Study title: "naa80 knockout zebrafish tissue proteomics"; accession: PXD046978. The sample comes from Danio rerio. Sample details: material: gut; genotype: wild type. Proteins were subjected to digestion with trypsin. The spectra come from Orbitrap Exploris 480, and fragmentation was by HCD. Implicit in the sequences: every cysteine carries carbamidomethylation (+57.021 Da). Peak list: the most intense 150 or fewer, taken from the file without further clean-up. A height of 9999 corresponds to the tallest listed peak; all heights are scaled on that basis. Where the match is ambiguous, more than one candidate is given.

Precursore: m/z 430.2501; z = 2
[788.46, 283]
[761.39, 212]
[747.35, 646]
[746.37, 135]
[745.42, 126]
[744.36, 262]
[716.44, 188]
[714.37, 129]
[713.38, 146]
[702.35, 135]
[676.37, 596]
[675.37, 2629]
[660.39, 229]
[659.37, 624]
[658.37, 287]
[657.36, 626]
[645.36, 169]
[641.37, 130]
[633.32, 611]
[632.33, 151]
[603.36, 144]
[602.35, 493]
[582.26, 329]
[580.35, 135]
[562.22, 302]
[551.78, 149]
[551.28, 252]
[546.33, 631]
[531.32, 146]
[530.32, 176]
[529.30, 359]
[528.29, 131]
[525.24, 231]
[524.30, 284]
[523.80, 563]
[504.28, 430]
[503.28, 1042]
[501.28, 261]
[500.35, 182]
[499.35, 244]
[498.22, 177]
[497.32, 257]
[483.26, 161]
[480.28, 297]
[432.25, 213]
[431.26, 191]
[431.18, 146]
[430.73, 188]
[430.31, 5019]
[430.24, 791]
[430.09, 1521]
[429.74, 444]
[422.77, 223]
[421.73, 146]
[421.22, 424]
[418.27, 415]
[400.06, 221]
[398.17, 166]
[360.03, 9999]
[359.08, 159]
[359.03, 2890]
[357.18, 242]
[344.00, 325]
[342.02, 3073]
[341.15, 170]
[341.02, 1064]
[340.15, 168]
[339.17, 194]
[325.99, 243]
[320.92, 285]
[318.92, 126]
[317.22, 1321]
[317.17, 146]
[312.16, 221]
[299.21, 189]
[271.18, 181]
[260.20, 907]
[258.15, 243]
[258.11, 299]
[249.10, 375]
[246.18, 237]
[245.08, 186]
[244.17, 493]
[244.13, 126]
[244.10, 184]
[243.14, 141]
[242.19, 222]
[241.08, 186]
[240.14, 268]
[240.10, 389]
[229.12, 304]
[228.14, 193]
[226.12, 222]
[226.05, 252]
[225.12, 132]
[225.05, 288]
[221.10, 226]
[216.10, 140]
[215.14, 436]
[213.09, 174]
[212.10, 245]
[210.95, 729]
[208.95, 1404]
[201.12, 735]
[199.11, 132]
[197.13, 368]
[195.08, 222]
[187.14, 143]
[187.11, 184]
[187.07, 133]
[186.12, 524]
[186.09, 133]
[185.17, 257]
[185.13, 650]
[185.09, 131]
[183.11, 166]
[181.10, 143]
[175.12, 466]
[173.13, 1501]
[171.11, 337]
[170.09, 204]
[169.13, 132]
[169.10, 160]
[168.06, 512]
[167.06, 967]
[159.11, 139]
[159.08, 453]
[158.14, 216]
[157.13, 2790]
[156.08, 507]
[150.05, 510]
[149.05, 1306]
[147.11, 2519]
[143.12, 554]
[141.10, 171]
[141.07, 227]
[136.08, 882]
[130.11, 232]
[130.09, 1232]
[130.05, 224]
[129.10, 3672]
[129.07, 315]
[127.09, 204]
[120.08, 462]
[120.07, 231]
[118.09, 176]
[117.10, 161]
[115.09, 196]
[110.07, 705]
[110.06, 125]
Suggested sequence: ALEQTGIK
Confidence: confident
Other candidates: nothing close
PTMs: none
Chemical formula: C37H66N10O13
Mass error: +5.3 ppm
Bonds covered: 7 of 7
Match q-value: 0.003
From protein: Sarcosine dehydrogenase, mitochondrial isoform X1 (sardh, A0AC58GJ37)
Cleavage: one end was not made by the enzyme
Order not shown by the fragments: none
Fragment annotation:
129.10  y1-18
157.13  a2
675.37  y6
147.11  y1
317.22  y3
130.09  y1-17
260.20  y2
201.12  y4-17(2+)
185.13  b2
546.33  y5
657.36  y6-18
676.37  y6 13C
418.27  y4
529.30  y5-17
658.37  y6-18 13C
788.46  y7
130.11  y1-18 13C
242.19  y2-18
158.14  a2 13C
299.21  y3-18